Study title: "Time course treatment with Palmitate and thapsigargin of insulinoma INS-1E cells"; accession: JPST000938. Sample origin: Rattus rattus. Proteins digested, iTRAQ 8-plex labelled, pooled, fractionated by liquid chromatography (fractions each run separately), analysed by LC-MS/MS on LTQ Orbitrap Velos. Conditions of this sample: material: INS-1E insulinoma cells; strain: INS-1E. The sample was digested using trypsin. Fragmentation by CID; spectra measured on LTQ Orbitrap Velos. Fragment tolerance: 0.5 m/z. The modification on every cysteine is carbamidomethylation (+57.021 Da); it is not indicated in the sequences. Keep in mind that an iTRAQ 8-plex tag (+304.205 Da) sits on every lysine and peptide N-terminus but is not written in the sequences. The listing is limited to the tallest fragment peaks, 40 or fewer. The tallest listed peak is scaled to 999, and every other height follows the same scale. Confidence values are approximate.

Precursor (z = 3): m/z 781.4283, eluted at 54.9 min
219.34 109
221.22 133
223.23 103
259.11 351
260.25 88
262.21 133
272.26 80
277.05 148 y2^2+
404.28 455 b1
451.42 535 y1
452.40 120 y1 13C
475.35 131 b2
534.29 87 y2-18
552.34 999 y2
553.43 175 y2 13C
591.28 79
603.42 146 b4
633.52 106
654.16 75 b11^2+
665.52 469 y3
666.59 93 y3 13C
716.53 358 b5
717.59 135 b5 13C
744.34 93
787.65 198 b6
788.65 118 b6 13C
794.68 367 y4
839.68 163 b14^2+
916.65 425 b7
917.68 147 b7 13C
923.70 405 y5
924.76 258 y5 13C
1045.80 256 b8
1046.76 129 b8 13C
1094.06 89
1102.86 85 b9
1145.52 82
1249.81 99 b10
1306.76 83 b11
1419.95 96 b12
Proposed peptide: VAGALAEEGM(+15.99)GLEEITK 99%
Elemental formula: C87[13C]14H172N24[15N]2O34S
Intensity explained: 82%
Bonds covered: 15 of 16
Source protein: Triokinase/FMN cyclase (Tkfc, Q4KLZ6)
Position in protein: 163-179
Precursor neutral mass: 2341.263 Da
Residues the ladder does not order: G3-A4